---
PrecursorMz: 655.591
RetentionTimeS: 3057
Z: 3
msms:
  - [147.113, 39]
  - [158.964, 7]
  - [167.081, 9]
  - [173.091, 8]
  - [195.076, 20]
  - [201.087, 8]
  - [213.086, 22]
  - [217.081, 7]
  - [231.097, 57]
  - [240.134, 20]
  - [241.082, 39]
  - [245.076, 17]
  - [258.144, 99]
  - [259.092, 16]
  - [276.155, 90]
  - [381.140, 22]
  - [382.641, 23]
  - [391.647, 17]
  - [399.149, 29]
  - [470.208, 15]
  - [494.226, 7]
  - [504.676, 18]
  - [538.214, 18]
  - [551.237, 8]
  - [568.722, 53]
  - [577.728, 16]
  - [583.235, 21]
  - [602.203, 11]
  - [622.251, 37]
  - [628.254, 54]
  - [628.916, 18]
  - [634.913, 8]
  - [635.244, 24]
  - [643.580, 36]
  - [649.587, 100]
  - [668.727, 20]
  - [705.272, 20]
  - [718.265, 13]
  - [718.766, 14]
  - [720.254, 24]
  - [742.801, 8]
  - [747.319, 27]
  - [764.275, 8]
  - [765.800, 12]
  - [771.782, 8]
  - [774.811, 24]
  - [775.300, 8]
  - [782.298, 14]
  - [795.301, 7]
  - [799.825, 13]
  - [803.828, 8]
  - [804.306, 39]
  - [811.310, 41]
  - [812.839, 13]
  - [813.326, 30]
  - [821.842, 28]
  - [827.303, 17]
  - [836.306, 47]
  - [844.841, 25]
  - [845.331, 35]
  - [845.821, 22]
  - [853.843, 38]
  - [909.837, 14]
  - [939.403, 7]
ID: EEGTLVDEDKGTDM[Oxidation]DEK + a calcium ion in place of two protons (+37.947 Da) (site open)
How sure: 90%
Alternatives: -
Precursor neutral mass: 1963.751 Da
Peak assignments:
147.113  y1
276.155  y2
538.214  y4
811.310  y7
939.403  y8
470.208  y8++
668.727  y11++
718.265  y12++
774.811  y13++
853.843  y15++
259.092  b2
782.298  b7
577.728  b10++
909.837  b16++
258.144  y2-H2O
635.244  y5-H2O
747.319  y7-CH4SO
583.235  y10-H2O++
742.801  y13-CH4SO++
765.800  y13-H2O++
821.842  y15-CH4SO++
844.841  y15-H2O++
845.331  y15-NH3++
241.082  b2-H2O
399.149  b4-H2O
764.275  b7-H2O
568.722  b10-H2O++
705.272  b13-H2O++
836.306  b15-H2O++
231.097  a2
649.587  parent-H2O+++
217.081  TD internal
245.076  ED internal
718.766  y12++ 13C

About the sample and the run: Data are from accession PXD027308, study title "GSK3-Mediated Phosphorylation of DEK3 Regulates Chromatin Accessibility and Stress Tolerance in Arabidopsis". Organism(s): Arabidopsis thaliana. Conditions of this sample: material: seedling nuclei; time: 10 days old; treatment: GFP immunoprecipitation; extract: anti-GFP pull-down of cross-linked nuclear extract. Digestion enzyme: trypsin. Spectra were recorded on Q Exactive using HCD fragmentation.